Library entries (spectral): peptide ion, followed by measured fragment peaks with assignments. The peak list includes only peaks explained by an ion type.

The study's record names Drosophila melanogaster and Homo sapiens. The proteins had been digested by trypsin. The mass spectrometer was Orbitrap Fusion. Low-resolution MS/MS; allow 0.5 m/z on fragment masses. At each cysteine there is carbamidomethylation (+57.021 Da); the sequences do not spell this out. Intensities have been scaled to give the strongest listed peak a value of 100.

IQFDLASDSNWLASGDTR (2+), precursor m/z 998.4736
(120.07 15) [Imm-F]
(175.14 12) [y1]
(214.17 10) [a2]
(225.13 28) [b2-NH3]
(242.12 100) [b2]
(276.15 95) [y2]
(374.14 12) [y3-NH3]
(389.12 12) [b3]
(391.11 28) [y3]
(448.17 27) [y4]
(487.22 19) [b4-NH3]
(504.15 37) [b4]
(505.14 11) [b4 iso1]
(535.17 52) [y5]
(536.27 10) [y5 iso1]
(589.25 14) [a5]
(606.21 87) [y6]
(607.28 16) [y6 iso1]
(617.16 13) [b5]
(688.28 15) [b6]
(719.26 44) [y7]
(720.16 12) [y7 iso1]
(905.34 25) [y8]
(989.45 14) [p-H2O(2+)]
(1019.28 21) [y9]
(1106.40 37) [y10]
(1107.42 13) [y10 iso1]
(1221.45 20) [y11]
(1308.46 30) [y12]
(1309.35 11) [y12 iso1]
(1379.44 18) [y13]
Probability correct: 0.99